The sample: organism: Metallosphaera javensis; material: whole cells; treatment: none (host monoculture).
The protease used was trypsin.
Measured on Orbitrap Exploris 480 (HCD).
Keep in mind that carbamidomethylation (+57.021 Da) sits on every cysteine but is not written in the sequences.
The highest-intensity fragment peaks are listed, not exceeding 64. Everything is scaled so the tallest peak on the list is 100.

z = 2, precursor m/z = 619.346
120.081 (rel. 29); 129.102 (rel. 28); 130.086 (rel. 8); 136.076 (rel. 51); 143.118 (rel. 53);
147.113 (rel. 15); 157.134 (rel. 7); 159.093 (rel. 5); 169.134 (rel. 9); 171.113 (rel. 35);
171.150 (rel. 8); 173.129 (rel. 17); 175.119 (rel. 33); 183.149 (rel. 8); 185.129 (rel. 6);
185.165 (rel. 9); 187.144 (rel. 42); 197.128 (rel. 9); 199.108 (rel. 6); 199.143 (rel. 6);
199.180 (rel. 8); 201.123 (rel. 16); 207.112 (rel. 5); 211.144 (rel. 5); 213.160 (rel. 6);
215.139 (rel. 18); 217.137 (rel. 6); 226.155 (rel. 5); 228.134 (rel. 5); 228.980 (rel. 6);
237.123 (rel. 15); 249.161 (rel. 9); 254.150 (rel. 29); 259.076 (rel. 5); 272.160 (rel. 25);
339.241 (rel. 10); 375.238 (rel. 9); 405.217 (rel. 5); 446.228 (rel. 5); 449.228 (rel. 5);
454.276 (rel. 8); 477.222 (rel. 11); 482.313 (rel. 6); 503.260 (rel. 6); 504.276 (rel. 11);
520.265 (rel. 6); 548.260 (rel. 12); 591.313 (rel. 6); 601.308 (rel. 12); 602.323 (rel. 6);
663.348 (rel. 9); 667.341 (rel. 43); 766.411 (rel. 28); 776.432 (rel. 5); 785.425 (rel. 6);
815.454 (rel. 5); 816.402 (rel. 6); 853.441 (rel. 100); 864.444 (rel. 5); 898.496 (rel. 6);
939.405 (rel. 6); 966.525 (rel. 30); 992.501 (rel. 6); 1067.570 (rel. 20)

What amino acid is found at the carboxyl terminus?
Residue: arginine (R).

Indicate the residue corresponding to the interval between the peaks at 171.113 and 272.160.
A difference of 101.047 is observed; it matches threonine (T), residue mass 101.048.

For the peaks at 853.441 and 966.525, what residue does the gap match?
Here the gap is 113.084, a match for leucine or isoleucine (L/I) with its residue mass of 113.084.

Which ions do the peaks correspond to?
m/z 853.441: y7+
m/z 143.118: a2+
m/z 136.076: Y immonium
m/z 667.341: y5+
m/z 187.144: int(LT-CO)
m/z 171.113: b2+
m/z 175.119: y1+
m/z 966.525: y8+
m/z 254.150: b3-H2O+
m/z 766.411: y6+
m/z 272.160: b3+
m/z 1067.570: y9+
m/z 215.139: int(LT)
m/z 173.129: int(LS-CO)
m/z 201.123: int(LS)
m/z 504.276: y4+
m/z 375.238: y3+
m/z 197.128: int(LT-H2O)

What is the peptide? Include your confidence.
GLTLSVYESIR 99%

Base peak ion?
The ion observed at m/z 853.441 is y7+. It represents the last 7 residues (SVYESIR), charge 1+.

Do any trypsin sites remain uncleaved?
Missed sites: 0.

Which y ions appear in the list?
y1, y3, y4, y5, y6, y7, y8 and y9.

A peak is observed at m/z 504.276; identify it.
That's y4+ at m/z 504.276, in other words the last 4 residues (ESIR), charge 1+.